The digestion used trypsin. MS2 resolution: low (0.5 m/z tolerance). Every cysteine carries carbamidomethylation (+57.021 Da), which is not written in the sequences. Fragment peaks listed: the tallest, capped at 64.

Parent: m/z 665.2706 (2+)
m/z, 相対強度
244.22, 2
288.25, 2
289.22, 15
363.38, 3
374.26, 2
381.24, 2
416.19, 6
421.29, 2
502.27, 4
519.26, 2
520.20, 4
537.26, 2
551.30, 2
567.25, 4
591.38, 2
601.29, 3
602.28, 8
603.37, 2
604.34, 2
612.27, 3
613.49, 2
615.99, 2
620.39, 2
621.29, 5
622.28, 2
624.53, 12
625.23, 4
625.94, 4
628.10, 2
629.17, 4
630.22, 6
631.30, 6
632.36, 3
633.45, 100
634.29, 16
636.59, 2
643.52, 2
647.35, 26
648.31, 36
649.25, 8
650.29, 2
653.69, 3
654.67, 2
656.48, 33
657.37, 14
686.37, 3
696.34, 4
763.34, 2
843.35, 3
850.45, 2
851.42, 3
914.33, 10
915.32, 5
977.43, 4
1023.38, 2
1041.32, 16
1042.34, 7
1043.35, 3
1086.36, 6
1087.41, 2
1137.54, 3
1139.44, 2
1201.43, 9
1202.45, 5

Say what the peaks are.
244.22 = b2, 289.22 = y3, 416.19 = b4, 567.25 = y5, 601.29 = y11++, 634.29 = b6, 656.48 = prec-H2O++, 696.34 = y6, 763.34 = b7, 843.35 = y7, 914.33 = y8, 915.32 = y8 isotope, 1023.38 = b9-H2O, 1041.32 = b9, 1042.34 = b9 isotope, 1086.36 = y10, 1087.41 = y10 isotope, 1201.43 = y11, 1202.45 = y11 isotope

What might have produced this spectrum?
KDGDAM[+15.9949]EYDGGR
Confidence: high, 99%

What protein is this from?
protein disulfide-isomerase (A0A8W8MXV3), residues 260 to 271 (other genes whose proteins hold it: 5).